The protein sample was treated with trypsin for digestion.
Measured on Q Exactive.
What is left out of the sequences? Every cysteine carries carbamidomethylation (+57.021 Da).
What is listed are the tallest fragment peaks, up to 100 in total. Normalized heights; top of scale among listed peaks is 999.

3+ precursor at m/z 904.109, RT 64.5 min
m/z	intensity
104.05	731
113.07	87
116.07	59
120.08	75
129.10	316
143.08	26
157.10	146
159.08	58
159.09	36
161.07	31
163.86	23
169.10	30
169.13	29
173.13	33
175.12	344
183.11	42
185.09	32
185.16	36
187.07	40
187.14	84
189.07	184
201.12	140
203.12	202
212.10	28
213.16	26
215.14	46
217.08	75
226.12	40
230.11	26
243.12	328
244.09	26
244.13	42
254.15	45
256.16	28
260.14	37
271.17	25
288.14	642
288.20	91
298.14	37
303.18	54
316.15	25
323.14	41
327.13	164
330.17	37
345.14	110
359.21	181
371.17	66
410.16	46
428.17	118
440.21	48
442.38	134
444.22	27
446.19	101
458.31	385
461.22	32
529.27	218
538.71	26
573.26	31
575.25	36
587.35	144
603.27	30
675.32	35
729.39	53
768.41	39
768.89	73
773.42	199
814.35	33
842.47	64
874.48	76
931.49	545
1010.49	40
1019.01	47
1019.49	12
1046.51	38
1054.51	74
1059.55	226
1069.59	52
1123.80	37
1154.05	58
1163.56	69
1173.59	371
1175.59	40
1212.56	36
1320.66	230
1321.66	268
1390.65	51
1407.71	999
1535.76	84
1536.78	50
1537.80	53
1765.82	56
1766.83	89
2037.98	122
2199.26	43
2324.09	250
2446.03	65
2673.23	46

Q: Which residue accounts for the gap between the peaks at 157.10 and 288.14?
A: Observed 131.04, residue mass 131.04, matched to methionine (M).

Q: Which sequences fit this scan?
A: {"VGMVTDAGTIDDKSFNQGTWEGIIR": "very strong, 99%"}

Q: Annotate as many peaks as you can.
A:
- y1+ +R, 175.12
- y2+ +I, 288.20
- y4+ +GI, 458.31
- y5+ +E, 587.35
- y6+ +W, 773.42
- y7+ +T, 874.48
- y8+ +G, 931.49
- y9+ +Q, 1059.55
- y10+ +N, 1173.59
- y11+ +F, 1320.66
- y12+ +S, 1407.71
- y13++ +K, 768.41
- y15+ +DD, 1765.82
- y18++ +GTI, 1019.01
- y19++ +A, 1054.51
- y21+ +TD, 2324.09
- b2+ +VG, 157.10
- b3+ +M, 288.14
- b14+, 1390.65
- y2-NH3+, 271.17
- y18-NH3++, 1010.49
- y21-NH3++, 1154.05
- a2+, 129.10
- a3+, 260.14
- int GT, 159.08
- int GM-CO, 161.07
- int VT-CO, 173.13
- int VT-H2O, 183.11
- int DA, 187.07
- int TI-CO, 187.14
- int GM, 189.07
- int VT, 201.12
- int AGT-H2O, 212.10
- int TI, 215.14
- int TD, 217.08
- int AGT, 230.11
- int DAG, 244.09
- int DK, 244.13
- int VTD-H2O, 298.14
- int VTD, 316.15
- int TID, 330.17
- int TDAG, 345.14
- int DDKS, 446.19
- imm F, 120.08
- imm W, 159.09
- y11+ 13C, 1321.66
- y15+ 13C, 1766.83

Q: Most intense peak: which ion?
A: The signal at m/z 1407.71 corresponds to y12+, namely the last 12 residues (SFNQGTWEGIIR), charge 1+.

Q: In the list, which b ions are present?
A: b2, b3 and b14.

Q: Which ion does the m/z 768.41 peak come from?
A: The ion y13++ accounts for m/z 768.41: the last 13 residues (KSFNQGTWEGIIR), charge 2+.

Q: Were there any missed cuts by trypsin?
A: n = 1; after K13.